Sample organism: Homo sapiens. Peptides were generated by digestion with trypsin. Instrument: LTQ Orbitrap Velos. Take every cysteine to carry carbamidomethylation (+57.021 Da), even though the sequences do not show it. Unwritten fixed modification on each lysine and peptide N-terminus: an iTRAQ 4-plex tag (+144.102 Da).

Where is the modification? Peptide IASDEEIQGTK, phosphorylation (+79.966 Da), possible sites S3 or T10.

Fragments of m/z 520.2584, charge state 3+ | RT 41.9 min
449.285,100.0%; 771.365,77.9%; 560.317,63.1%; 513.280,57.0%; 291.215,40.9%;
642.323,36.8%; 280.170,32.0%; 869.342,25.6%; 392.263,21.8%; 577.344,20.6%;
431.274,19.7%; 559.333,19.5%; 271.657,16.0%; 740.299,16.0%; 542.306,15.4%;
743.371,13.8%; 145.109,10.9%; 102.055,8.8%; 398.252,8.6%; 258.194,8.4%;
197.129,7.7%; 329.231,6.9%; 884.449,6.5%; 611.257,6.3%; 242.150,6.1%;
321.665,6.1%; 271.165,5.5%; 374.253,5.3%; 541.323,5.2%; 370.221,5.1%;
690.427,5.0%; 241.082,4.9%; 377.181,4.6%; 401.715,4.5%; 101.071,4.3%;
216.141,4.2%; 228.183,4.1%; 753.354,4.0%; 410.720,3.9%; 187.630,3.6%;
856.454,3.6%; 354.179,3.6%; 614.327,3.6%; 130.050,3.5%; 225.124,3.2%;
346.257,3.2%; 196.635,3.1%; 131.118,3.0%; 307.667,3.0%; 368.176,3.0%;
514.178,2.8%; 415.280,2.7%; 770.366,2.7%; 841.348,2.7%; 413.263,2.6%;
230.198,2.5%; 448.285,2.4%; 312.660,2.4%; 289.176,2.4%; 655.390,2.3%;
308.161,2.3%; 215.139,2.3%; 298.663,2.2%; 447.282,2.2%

Fits S3, not T10: y2 at 392.263, y3 at 449.285 and b6 at 869.342. The site is S3, that is, IAS(ph)DEEIQGTK.

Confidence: very high
Peak annotations:
291.215 y1
392.263 y2
196.635 y2^2+
449.285 y3
577.344 y4
289.176 y4^2+
690.427 y5
258.194 b1
329.231 b2
611.257 b4
740.299 b5
869.342 b6
374.253 y2-H2O
187.630 y2-H2O^2+
431.274 y3-H2O
216.141 y3-H2O^2+
559.333 y4-H2O
560.317 y4-NH3
280.170 y4-H2O^2+
398.252 b3-H3PO4
513.280 b4-H3PO4
642.323 b5-H3PO4
771.365 b6-H3PO4
884.449 b7-H3PO4
230.198 a1
841.348 a6
242.150 int IQ
101.071 Imm-Q
102.055 Imm-E
145.109 cleaved tag